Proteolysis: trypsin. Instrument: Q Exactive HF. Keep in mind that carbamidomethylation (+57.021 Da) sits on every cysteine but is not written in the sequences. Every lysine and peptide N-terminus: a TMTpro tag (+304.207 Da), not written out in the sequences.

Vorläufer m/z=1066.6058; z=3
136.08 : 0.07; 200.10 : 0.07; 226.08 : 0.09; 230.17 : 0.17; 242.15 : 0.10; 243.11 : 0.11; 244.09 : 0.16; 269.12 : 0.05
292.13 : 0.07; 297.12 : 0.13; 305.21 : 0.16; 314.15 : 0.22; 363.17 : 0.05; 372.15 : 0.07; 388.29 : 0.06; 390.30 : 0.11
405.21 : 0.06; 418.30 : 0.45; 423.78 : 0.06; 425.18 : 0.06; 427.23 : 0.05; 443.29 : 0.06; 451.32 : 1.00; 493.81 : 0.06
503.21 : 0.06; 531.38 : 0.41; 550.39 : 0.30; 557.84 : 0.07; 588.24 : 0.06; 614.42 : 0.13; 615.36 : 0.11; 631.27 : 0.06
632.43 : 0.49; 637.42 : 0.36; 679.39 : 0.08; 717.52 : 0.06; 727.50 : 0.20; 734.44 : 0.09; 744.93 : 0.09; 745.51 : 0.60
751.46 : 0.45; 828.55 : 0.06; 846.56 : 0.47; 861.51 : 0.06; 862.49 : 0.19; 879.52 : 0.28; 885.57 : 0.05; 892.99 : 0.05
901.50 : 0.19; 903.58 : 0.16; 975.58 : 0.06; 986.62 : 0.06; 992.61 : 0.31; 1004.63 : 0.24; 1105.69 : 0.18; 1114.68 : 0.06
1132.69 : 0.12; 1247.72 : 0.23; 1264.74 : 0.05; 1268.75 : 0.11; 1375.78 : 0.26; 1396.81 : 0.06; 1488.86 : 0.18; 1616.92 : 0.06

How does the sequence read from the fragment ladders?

The precursor at m/z 1066.6058 with charge 3+ has a neutral mass of 3196.796 Da.

Stepping through the y ions from the C-terminus, beginning from water plus a proton (19.018):
y1 451.32: +432.30 = K(+304.21)
y2 550.39: +99.07 = V
y3 637.42: +87.03 = S
y4 751.46: +114.04 = N
y5 879.52: +128.06 = Q
y6 992.61: +113.09 = L/I
y7 1105.69: +113.08 = L/I
y8 1268.75: +163.06 = Y
y9 1396.81: +128.06 = Q
Subtract the last y ion from the whole peptide (MH+): 1800.99 = a gap, not read here

b ladder (N-terminus first), start = proton (1.007):
b1 418.30: +417.29 = L/I with the terminal +304.21
b2 531.38: +113.08 = L/I
b3 632.43: +101.05 = T
b4 745.51: +113.08 = L/I
b5 846.56: +101.05 = T
b6 903.58: +57.02 = G
b7 1004.63: +101.05 = T
b8 1132.69: +128.06 = Q
b9 1247.72: +115.03 = D
b10 1375.78: +128.06 = Q
b11 1488.86: +113.08 = L/I
b12 1616.92: +128.06 = Q

The complement of y 1396.81 lies 185.08 from b 1616.92: a gap consistent with A + N, or G + Q

These steps get as far as LLTLTGTQDQLQ[gap 185.08]QYLLQNSVK, leaving the gaps open. Any L could be I.

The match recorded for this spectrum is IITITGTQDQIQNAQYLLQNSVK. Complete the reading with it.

NA weighs 185.080, for the gap of 185.08.
Whole peptide: calculated 3196.795 Da, measured 3196.796.

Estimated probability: 0.99
Matched peaks: y(1) 451.32 | b(4) 745.51 | b(3) 632.43 | b(5) 846.56 | y(4) 751.46 | b(1) 418.30 | b(2) 531.38 | y(3) 637.42 | y(6) 992.61 | y(2) 550.39 | y(5) 879.52 | b(10) 1375.78 | b(7) 1004.63 | b(9) 1247.72 | int QNA 314.15 | b(4)-H2O 727.50 | y(5)-NH3 862.49 | y(7) 1105.69 | b(11) 1488.86 | tag ion 305.21 | b(6) 903.58 | int QD 244.09 | b(3)-H2O 614.42 | b(8) 1132.69 | a(1) 390.30 | y(8) 1268.75 | int QN 243.11 | int QI 242.15 | int QDQ 372.15 | imm. Y 136.08 | int AQ 200.10 | int QY 292.13 | y(5)-H2O 861.51 | b(8)-H2O 1114.68 | b(12) 1616.92 | a(4) 717.52 | b(5)-H2O 828.55 | b(7)-H2O 986.62 | y(6)-NH3 975.58 | int QYL 405.21 | y(9) 1396.81 | b(6)-H2O 885.57 | int AQY 363.17 | int IQNA 427.23